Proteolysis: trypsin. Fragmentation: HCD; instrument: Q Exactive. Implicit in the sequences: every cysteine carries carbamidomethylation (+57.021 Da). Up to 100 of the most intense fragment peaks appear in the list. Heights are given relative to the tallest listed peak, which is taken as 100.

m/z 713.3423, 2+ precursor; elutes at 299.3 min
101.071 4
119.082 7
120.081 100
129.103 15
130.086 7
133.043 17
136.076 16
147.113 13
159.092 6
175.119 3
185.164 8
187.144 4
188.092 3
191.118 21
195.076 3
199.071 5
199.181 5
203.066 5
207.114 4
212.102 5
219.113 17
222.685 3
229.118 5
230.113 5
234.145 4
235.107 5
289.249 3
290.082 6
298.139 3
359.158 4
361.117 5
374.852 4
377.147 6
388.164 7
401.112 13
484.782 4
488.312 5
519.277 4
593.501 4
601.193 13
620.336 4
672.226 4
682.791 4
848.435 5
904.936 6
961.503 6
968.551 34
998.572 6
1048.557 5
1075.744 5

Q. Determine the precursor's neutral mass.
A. 1424.670 Da [(m/z − 1.00728) × 2].

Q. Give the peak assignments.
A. 147.11 y(1) +K; 234.15 y(2) +S; 519.28 y(5) +GDI; 848.44 y(8) +DLT; 1048.56 y(10) +SL; 129.10 y(1)-18; 130.09 y(1)-17; 203.07 a(2); 120.08 F immonium

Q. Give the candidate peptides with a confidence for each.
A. DDFSLDLTGDISK [very strong, 99%]